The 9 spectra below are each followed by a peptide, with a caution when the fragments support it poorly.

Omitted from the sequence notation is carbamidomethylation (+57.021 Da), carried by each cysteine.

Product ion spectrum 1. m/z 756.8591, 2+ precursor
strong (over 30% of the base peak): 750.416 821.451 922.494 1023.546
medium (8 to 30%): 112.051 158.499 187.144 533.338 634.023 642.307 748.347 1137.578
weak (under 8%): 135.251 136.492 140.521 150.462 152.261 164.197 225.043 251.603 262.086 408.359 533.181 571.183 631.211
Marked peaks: y6 (750.416), y7 (821.451), y8 (922.494), y9 (1023.546), y10 (1137.578), b2 (262.086), p-NH3++ (748.347)
ID: M[Oxidation]NNNTTAPTYTLR 0.99

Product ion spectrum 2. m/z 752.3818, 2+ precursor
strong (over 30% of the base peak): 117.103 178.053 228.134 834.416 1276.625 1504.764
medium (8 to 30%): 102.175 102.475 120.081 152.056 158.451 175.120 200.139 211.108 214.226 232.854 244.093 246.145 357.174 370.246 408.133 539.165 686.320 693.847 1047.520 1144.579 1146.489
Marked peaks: y2 (246.145), y10 (1276.625), b2 (228.134), b3 (357.174), b9 (1144.579), y11-H2O++ (693.847), b2-NH3 (211.108), a2 (200.139), immonium F (120.081)
ID: VQEQENRIFNNL 0.90

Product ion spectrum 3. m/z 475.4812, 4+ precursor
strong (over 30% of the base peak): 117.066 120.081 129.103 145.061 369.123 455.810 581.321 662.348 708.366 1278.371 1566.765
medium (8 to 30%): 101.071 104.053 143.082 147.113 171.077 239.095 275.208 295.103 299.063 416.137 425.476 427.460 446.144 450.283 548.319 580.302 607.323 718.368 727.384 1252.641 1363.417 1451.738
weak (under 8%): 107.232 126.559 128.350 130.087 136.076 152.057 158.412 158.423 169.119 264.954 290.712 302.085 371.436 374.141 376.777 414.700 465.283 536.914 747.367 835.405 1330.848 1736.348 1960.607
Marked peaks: y1 (147.113), y2 (275.208), y5 (607.323), y10 (1252.641), y11++ (662.348), y12 (1451.738), y13 (1566.765), b2 (145.061), y1-H2O (129.103), y1-NH3 (130.087), a2 (117.066), immonium Q (101.071), immonium M (104.053), immonium F (120.081)
ID: SGSTDQAVRDQFNSMKK 0.99

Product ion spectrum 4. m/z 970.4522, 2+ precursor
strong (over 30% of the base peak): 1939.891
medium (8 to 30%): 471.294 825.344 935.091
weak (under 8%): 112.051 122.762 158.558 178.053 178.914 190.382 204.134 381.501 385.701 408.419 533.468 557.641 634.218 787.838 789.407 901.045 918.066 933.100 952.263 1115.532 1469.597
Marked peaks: y2 (204.134), y5 (471.294), y11 (1115.532), b6 (825.344), b12 (1469.597)
ID: FYRENDPTNSMNPGIGK 0.60

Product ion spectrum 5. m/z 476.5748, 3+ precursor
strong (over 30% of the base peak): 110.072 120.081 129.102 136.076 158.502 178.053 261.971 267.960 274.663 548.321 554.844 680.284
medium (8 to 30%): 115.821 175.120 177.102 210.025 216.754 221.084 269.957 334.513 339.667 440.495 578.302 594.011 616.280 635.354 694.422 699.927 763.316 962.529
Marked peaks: y1 (175.120), y4 (548.321), y4++ (274.663), y5 (635.354), b5 (680.284), immonium F (120.081), immonium Y (136.076)
ID: M[Oxidation]RNFDLSPLYR 0.90

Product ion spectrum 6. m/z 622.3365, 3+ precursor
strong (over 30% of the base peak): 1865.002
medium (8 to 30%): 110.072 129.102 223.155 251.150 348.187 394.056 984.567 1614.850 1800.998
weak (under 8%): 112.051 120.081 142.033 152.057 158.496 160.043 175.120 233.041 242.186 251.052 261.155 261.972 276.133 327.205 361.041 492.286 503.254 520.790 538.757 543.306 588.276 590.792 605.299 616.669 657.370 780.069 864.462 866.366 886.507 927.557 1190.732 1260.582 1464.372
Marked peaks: y1 (175.120), y4 (503.254), y7 (866.366), y9++ (538.757), y11 (1260.582), y14 (1614.850), y15++ (864.462), b2 (251.150), a2 (223.155), p-NH3+++ (616.669), p (1865.002), immonium H (110.072)
ID: HILLKPSPIM[Oxidation]TDEQAR 0.90

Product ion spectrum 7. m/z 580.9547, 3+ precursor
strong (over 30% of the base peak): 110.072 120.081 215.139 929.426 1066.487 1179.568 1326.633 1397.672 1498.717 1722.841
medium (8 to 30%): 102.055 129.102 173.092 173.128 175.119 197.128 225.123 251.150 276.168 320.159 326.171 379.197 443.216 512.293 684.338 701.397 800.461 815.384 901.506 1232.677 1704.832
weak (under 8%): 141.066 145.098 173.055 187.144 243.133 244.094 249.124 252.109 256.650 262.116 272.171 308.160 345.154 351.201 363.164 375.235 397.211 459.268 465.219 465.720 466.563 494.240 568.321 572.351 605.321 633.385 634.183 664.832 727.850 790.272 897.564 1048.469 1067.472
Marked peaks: y1 (175.119), y2 (276.168), y3 (375.235), y4 (512.293), y4++ (256.650), y6 (684.338), y7 (815.384), y8 (929.426), y8++ (465.219), y9 (1066.487), y10 (1179.568), y11 (1326.633), y12 (1397.672), y12+++ (466.563), y13 (1498.717), b2 (243.133), y9-H2O (1048.469), b2-H2O (225.123), b3-H2O (326.171), b4-H2O (397.211), a1 (102.055), a2 (215.139), internal TA-CO (145.098), internal GD (173.055), internal TA (173.092), internal LH (251.150), internal HN (252.109), internal TAF (320.159), immonium H (110.072), immonium F (120.081)
ID: ELTAFLHNMGDHVTR 0.99

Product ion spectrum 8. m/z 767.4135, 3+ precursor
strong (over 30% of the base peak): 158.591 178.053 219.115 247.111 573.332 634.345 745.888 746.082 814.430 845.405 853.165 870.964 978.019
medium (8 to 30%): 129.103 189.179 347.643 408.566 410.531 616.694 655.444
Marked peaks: y13++ (745.888), y14++ (814.430), y15++ (870.964), y17++ (978.019), b2 (247.111), a2 (219.115), p-CH4SO+++ (746.082)
ID: M[Oxidation]VVTLIHPIAM[Oxidation]DDGLRFAIR 0.90

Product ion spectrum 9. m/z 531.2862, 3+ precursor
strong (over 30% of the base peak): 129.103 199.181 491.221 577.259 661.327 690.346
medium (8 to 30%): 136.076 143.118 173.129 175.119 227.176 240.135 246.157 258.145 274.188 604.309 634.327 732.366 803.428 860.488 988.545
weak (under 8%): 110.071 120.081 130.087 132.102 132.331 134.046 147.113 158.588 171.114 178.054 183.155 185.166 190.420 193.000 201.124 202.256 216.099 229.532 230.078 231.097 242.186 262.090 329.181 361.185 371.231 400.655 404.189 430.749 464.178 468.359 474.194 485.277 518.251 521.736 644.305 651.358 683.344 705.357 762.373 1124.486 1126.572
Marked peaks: y1 (175.119), y3 (404.189), y4 (491.221), y5 (604.309), y6 (661.327), y7 (732.366), y12++ (683.344), b2 (227.176), b4 (468.359), b7 (860.488), b7++ (430.749), b9 (988.545), y4-NH3 (474.194), y6-NH3 (644.305), a2 (199.181), internal GI-CO (143.118), internal GI (171.114), internal IS-CO (173.129), internal IS (201.124), internal ND (230.078), internal GIS-H2O (240.135), internal IK (242.186), internal GIS (258.145), internal AGIS (329.181), internal YNDA (464.178), immonium Y (136.076)
ID: LIKLYNDAGISNDR 0.99

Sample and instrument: Organism(s): Escherichia coli. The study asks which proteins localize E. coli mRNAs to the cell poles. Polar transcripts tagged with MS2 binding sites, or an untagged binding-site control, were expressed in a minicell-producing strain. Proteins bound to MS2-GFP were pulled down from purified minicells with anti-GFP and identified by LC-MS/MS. Minicells purified and lysed; anti-GFP pull-down of MS2-GFP-bound mRNA-protein complexes; on-bead trypsin digestion, C18 stage tips; nano-UPLC (Easy-nLC1000) 240-min gradient on Q Exactive Plus, HCD; MaxQuant/Perseus analysis. Digestion enzyme: trypsin. What were the spectra measured on? Q Exactive Plus. Where isotope peaks gave a fragment's charge, it was converted to its singly charged m/z.